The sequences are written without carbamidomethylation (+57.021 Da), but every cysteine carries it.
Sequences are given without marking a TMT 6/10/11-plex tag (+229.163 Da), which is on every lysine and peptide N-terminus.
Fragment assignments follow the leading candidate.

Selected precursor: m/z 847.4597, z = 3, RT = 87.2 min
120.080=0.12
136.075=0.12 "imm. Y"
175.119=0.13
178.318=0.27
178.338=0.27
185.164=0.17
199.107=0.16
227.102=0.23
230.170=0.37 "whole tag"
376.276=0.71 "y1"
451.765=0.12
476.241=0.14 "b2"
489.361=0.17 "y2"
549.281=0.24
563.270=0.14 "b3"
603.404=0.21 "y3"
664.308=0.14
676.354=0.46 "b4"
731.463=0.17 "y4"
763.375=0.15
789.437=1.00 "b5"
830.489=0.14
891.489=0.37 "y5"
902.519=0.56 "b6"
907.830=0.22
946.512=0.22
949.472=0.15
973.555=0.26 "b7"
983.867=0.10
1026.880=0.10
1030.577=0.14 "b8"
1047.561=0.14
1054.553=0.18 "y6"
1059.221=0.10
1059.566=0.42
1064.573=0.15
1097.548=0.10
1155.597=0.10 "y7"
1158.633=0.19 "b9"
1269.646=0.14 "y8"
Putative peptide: MDSLLIAGQINTYCQNIK
Assignment confidence: 0.99
PTMs: only the fixed ones; Matched intensity: 59%; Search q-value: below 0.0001; Organism: Homo sapiens; Neutral mass: 2539.357 Da; Residues whose order the peaks leave open: M1-D2

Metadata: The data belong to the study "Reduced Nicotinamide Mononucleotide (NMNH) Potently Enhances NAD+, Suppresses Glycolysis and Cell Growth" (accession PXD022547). The sample analysed here came from Homo sapiens. Conditions of this sample: material: cultured cells. The digesting enzyme was trypsin. The fragmentation method was HCD, and the measurements were made on Orbitrap Fusion Lumos.